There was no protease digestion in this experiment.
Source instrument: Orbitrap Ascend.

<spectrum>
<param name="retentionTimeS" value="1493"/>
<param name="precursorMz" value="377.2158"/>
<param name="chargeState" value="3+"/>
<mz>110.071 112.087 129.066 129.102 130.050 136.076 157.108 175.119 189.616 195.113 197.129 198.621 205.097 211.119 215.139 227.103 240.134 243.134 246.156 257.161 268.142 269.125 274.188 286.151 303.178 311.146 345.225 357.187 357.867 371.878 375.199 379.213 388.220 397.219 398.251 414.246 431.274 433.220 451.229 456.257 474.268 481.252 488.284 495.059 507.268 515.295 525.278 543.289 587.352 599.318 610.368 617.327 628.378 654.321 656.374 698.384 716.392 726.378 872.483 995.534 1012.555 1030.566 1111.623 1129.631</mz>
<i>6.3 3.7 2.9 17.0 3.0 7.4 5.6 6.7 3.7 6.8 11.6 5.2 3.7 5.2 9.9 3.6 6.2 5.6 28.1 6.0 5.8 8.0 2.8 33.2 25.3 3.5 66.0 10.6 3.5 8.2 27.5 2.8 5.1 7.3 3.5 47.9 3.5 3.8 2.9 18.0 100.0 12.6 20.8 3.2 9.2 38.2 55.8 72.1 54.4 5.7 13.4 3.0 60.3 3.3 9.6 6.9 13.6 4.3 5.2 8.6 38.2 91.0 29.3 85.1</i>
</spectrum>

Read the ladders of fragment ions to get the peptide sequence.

The neutral mass of the precursor (m/z 377.2158, 3+) is 1128.626 Da.

y fragments, read from the C-terminus, starting with one water and one proton (19.018):
y2 274.188: +255.170 = possibly R + V
y3 345.225: +71.037 = A
y4 474.268: +129.043 = E
y5 587.352: +113.084 = L/I
y6 716.392: +129.040 = E
From the last y ion up to MH+: 413.24 = an unread stretch

The b series goes from the N-terminus, and its starting value is a proton (1.007):
b2 286.151: +285.144 = possibly E + R, or V + W
b3 414.246: +128.095 = K
b4 543.289: +129.043 = E
b5 656.374: +113.085 = L/I
b ion 1012.555: +356.181 = an unread stretch
Whole peptide (MH+, less water) minus the last b ion: 99.07 = V

Between the cleavages of b 1012.555 and y 274.188, by the precursor mass: 156.10 = R

These steps get as far as [285.144]KELEARV, leaving the gaps open. Mass does not tell L from I, so L stands for either.

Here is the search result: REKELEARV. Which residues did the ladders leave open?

- RE: calculated 285.144, observed 285.144
The peptide's calculated mass is 1128.625 Da.

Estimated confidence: confident
Identified fragments: 112.087 immonium R-17; 198.621 b3-18^2; 215.139 internal EL-28; 243.134 internal EL; 257.161 y2-17; 268.142 b2-18; 269.125 b2-17; 274.188 y2; 286.151 b2; 345.225 y3; 357.187 internal EAR; 397.219 b3-17; 414.246 b3; 456.257 y4-18; 474.268 y4; 515.295 a4; 525.278 b4-18; 543.289 b4; 587.352 y5; 628.378 a5; 656.374 b5; 698.384 y6-18; 716.392 y6; 995.534 b8-17; 1012.555 b8; 1129.631 precursor